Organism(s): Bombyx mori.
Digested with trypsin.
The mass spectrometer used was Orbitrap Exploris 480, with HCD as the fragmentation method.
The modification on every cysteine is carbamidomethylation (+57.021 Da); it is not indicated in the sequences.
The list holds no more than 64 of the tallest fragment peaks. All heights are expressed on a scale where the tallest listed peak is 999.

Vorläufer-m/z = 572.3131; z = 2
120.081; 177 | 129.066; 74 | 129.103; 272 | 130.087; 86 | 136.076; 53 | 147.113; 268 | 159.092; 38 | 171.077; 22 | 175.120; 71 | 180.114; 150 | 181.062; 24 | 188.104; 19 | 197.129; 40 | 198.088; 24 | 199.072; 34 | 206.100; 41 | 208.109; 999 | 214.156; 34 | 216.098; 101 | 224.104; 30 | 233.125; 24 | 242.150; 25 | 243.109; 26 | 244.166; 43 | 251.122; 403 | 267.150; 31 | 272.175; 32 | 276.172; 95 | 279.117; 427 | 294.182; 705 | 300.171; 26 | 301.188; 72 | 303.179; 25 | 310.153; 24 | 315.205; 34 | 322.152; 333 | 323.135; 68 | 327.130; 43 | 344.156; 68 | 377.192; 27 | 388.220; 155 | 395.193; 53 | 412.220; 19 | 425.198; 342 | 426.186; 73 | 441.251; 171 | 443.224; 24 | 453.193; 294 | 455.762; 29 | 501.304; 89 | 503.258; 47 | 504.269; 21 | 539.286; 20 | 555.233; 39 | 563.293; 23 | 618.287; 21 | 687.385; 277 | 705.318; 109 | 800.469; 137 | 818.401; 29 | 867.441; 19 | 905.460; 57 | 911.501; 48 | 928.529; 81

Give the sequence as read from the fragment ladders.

The precursor ion at m/z 572.3131 carries charge 2+, so its neutral mass is 1142.612 Da.

For the y series, read from the C-terminus and start from water plus a proton (19.018):
y1 147.113: +128.095 = K
y2 244.166: +97.053 = P
y3 301.188: +57.022 = G
y4 388.220: +87.032 = S
y5 501.304: +113.084 = L/I
y6 687.385: +186.081 = W
y7 800.469: +113.084 = L/I
y8 928.529: +128.060 = Q
Last y ion to whole peptide (MH+): 215.09 = possibly N + T, or Q + S

Start at 1.007 (a proton) and follow the b series from the N-terminus:
b2 216.098: +215.091 = possibly N + T, or Q + S
b3 344.156: +128.058 = Q

So far the sequence reads <215.091>QLWLSGPK, with masses in place of the unread parts. Any L could be I.

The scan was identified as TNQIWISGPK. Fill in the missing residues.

215.091: TN, 215.091 by calculation
Whole peptide: calculated 1142.608 Da, measured 1142.612.

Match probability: 0.99
Peaks accounted for: 129.103: y1-H2O+ | 130.087: y1-NH3+ | 147.113: y1+ | 159.092: imm. W | 188.104: a2+ | 198.088: b2-H2O+ | 199.072: b2-NH3+ | 216.098: b2+ | 242.150: y5-H2O++ | 244.166: y2+ | 301.188: y3+ | 327.130: b3-NH3+ | 344.156: b3+ | 388.220: y4+ | 455.762: y8-H2O++ | 501.304: y5+ | 687.385: y6+ | 800.469: y7+ | 911.501: y8-NH3+ | 928.529: y8+
Probable second peptide in the scan: QISNLQQSISDAEQR, 3+, precursor 572.96. Ions: 175.120: y1+ | 303.179: y2+ | 443.224: b4+ | 503.258: y4+ | 618.287: y5+ | 705.318: y6+ | 818.401: y7+